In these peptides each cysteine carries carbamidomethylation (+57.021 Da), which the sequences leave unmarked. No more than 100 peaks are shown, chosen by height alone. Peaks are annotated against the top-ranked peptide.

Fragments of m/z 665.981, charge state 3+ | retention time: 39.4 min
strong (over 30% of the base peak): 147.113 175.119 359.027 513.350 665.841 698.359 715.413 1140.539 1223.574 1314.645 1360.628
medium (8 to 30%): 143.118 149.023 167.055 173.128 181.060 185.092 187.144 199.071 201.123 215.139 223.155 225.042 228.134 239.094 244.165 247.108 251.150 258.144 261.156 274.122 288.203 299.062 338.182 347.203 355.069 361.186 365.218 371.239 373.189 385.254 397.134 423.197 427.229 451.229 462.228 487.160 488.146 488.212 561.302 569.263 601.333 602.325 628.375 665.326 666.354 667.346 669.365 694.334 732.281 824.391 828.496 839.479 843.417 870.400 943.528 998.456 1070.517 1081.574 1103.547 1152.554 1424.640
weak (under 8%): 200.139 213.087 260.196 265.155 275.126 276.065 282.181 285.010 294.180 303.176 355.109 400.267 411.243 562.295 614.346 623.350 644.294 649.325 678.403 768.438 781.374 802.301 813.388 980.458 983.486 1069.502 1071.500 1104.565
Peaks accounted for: y1 = 175.12; y3 = 347.20; y4 = 462.23; y5 = 561.30; y6 = 698.36; y7 = 813.39; y8 = 870.40; y10 = 1069.50; y11 = 1140.54; y12++ = 644.29; y13 = 1424.64; b3 = 258.14; b10 = 998.46; y12-CH4SO = 1223.57; y13-CH4SO = 1360.63; b10-H2O = 980.46; int. SLH = 338.18
ID: SGLNSLHM(ox)AAQGDHVDTAR (0.99)
Modifications: oxidation on M8
Elemental formula: C80H130N28O30S
Matched intensity: 25%
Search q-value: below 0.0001
Neutral mass: 1994.921 Da
Residues the ladder does not order: S1-L3, N4-L6, T17-A18

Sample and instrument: The analysed material came from Schistosoma mansoni. Recorded for this sample: material: male posterior third (back end); time: adult, 45 days after mouse infection; sex: male. Digestion: trypsin.